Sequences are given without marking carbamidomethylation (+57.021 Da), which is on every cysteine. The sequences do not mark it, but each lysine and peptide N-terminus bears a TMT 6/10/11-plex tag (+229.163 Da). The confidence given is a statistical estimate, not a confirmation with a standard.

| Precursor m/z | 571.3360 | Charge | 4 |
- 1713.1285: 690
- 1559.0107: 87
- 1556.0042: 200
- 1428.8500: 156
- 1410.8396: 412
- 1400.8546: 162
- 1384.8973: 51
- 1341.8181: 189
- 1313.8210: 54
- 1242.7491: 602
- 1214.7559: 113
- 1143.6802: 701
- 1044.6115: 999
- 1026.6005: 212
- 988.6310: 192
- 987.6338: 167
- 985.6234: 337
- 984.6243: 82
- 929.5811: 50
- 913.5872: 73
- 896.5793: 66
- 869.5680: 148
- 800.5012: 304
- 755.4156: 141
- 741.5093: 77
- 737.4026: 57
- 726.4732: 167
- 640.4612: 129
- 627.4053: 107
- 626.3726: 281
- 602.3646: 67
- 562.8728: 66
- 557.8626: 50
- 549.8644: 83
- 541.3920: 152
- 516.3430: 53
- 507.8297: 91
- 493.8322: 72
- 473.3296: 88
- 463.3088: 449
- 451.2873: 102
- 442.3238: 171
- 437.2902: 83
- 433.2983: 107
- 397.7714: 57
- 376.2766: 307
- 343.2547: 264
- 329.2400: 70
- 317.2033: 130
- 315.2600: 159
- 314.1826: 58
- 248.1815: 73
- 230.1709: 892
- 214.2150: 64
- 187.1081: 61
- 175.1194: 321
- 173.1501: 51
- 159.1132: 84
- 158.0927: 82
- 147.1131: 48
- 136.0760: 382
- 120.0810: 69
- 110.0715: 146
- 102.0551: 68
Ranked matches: {"SPGTKDVVVSVEYSK": "99%"}
Mods: only the fixed ones
Calculated monoisotopic mass: 2281.3138 Da
Error: +0.5 ppm
Intensity explained: 54%
Source protein: Solute carrier family 12 member 2 (SLC12A2, P55011)
Position in protein: 944-958
Order not shown by the fragments: P2-K5
Annotation:
* 102.0551 = immonium E
* 136.0760 = immonium Y
* 159.1132 = internal VS-CO
* 187.1081 = internal VS
* 230.1709 = cleaved tag
* 317.2033 = b1
* 376.2766 = y1
* 463.3088 = y2
* 626.3726 = y3
* 737.4026 = y4-H2O
* 755.4156 = y4
* 929.5811 = b5
* 1026.6005 = b6-H2O
* 1044.6115 = b6
* 1143.6802 = b7
* 1214.7559 = a8
* 1242.7491 = b8
* 1313.8210 = a9
* 1341.8181 = b9
* 1400.8546 = a10
* 1410.8396 = b10-H2O
* 1428.8500 = b10

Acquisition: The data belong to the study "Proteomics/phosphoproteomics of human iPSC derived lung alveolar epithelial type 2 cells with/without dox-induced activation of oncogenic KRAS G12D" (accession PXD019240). Source organism: Homo sapiens. Experimental condition: strain: iPSC line with NKX2-1 GFP and SFTPC tdTomato reporters; material: iPSC-derived alveolar epithelial type 2 cells; genotype: doxycycline-inducible KRAS G12D in AAVS1; extract: whole proteome; tmt mix: doxycycline vs vehicle. Enzyme: trypsin. Instrument for these spectra: Q Exactive HF-X. These are deconvoluted peaks, so an ion of higher charge, the precursor included, can appear at its 1+ m/z.